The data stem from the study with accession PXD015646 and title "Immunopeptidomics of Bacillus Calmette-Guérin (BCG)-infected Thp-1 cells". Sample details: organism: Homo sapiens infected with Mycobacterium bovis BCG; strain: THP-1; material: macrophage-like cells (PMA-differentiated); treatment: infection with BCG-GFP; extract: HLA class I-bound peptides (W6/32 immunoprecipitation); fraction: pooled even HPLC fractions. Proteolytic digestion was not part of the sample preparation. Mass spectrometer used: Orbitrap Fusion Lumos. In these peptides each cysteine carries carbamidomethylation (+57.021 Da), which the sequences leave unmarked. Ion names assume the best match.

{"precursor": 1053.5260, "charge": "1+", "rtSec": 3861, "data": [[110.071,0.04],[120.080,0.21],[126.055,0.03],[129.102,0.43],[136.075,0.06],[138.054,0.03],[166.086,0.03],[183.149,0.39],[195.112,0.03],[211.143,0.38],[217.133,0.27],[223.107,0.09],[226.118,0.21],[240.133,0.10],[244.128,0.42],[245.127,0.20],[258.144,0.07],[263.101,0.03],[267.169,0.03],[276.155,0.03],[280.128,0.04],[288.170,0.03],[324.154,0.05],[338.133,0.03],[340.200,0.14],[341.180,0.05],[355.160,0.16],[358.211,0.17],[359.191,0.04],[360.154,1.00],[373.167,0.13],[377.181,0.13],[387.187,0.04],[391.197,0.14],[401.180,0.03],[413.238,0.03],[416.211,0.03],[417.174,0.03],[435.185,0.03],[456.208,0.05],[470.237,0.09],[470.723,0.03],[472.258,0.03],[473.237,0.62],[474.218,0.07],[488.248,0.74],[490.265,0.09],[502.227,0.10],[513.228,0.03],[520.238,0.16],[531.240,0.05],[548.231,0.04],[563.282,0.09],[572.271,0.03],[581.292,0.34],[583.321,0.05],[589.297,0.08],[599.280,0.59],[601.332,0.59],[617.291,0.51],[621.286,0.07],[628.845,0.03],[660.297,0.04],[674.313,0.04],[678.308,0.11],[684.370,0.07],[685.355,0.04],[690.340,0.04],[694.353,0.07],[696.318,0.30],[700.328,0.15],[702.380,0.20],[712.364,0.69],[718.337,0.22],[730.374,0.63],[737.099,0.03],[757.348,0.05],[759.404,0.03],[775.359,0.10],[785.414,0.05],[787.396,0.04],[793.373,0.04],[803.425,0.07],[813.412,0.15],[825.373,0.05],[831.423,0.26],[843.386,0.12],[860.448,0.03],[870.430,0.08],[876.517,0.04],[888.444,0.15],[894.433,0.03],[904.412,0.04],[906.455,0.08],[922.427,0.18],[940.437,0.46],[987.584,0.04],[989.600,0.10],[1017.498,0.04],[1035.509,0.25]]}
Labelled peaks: 166.086 [y1 +F], 223.107 [y2 +G], 324.154 [y3 +T], 581.292 [y5 +KE], 696.318 [y6 +D], 843.386 [y7 +F], 940.437 [y8 +P], 211.143 [b2 +LP], 358.211 [b3 +F], 473.237 [b4 +D], 601.332 [b5 +K], 730.374 [b6 +E], 831.423 [b7 +T], 888.444 [b8 +G], 435.185 [y4-H2O], 563.282 [y5-H2O], 678.308 [y6-H2O], 825.373 [y7-H2O], 922.427 [y8-H2O], 583.321 [b5-H2O], 712.364 [b6-H2O], 813.412 [b7-H2O], 870.430 [b8-H2O], 183.149 [a2], 702.380 [a6], 803.425 [a7], 860.448 [a8], 1035.509 [p-H2O], 217.133 [int(PF-CO)], 240.133 [int(KE-H2O)], 244.128 [int(DK)], 245.127 [int(PF)], 258.144 [int(KE)], 263.101 [int(FD)], 341.180 [int(KET-H2O)], 359.191 [int(KET)], 360.154 [int(PFD)], 391.197 [int(FDK)], 416.211 [int(KETG)], 474.218 [int(DKET)], 488.248 [int(PFDK)], 520.238 [int(FDKE)], 617.291 [int(PFDKE)], 718.337 [int(PFDKET)], 120.080 [imm F]
Proposed peptides:
* LPFDKETGF | very strong
Calculated monoisotopic mass: 1052.5179 Da
Precursor neutral mass: 1052.519 Da
Order not shown by the fragments: none